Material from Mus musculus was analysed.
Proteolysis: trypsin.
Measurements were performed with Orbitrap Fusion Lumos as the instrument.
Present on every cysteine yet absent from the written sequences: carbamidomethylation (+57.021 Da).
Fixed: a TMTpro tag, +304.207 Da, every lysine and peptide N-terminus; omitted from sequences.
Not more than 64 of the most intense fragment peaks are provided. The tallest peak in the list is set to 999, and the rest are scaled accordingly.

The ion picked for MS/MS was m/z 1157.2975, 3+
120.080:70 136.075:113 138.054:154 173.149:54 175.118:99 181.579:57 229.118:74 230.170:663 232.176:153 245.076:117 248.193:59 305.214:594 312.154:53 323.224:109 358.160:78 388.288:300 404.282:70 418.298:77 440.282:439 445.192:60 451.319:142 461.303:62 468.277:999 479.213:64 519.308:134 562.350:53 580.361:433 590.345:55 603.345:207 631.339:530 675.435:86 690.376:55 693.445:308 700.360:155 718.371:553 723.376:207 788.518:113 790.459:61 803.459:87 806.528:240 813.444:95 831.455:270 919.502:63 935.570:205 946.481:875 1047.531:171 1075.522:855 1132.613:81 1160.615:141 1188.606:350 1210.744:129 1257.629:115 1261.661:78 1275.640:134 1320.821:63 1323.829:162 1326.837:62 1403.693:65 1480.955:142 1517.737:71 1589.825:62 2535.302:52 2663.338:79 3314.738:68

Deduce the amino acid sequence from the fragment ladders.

The precursor at m/z 1157.2975 with charge 3+ has a neutral mass of 3468.871 Da.

From the C-terminus, the y series, with water plus one proton (19.018) as its origin:
y2 580.361: +561.343 = a gap that may be E + K(+304.21) (this step gives no order)
y3 693.445: +113.084 = L/I
y4 806.528: +113.083 = L/I
y5 935.570: +129.042 = E
y7 1480.955: +545.385 = a gap that may be K(+304.21) + L/I (this step gives no order)
Going from the last y ion to the whole peptide (MH+): 1988.92 = an unresolved gap

b series, read from the N-terminus, starting from a proton (1.007):
b1 468.277: +467.270 = Y with the terminal +304.21
b2 631.339: +163.062 = Y
b3 718.371: +87.032 = S
b4 831.455: +113.084 = L/I
b5 946.481: +115.026 = D
b6 1075.522: +129.041 = E
b7 1188.606: +113.084 = L/I
b8 1275.640: +87.034 = S
b9 1403.693: +128.053 = Q
b(n) 1517.737: +114.044 = a gap consistent with N, or G + G
b(n) 2535.302: +1017.565 = an unresolved gap

b 1517.737 plus y 1480.955 differs from the neutral mass plus two protons by 472.19 = an unresolved gap

Combined: YYSLDELSQ<114.044><472.19><545.385>ELL<561.343>. These steps give only the mass of each gap. L stands for leucine or isoleucine, which have the same mass.

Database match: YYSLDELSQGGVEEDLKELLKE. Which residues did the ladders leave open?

GG accounts for the 114.044 gap (calc. 114.043).
VEED accounts for the 472.19 gap (calc. 472.181).
LK[TMTpro] accounts for the 545.385 gap (calc. 545.386).
K[TMTpro]E accounts for the 561.343 gap (calc. 561.345).
The whole peptide comes to 3468.870 Da, against 3468.871 measured.

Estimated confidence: 99%
Ion assignments:
136.075,imm(Y)
229.118,LD internal
245.076,DE internal
305.214,tag ion
358.160,LDE internal
440.282,a1
445.192,SLDE internal
468.277,b1
479.213,YSLD internal
562.350,y2-18
580.361,y2
603.345,a2
631.339,b2
675.435,y3-18
690.376,a3
693.445,y3
700.360,b3-18
718.371,b3
788.518,y4-18
790.459,EDLK internal
803.459,a4
806.528,y4
813.444,b4-18
831.455,b4
935.570,y5
946.481,b5
1047.531,a6
1075.522,b6
1160.615,a7
1188.606,b7
1257.629,b8-18
1275.640,b8
1403.693,b9
1480.955,y7
1517.737,b11
2535.302,b17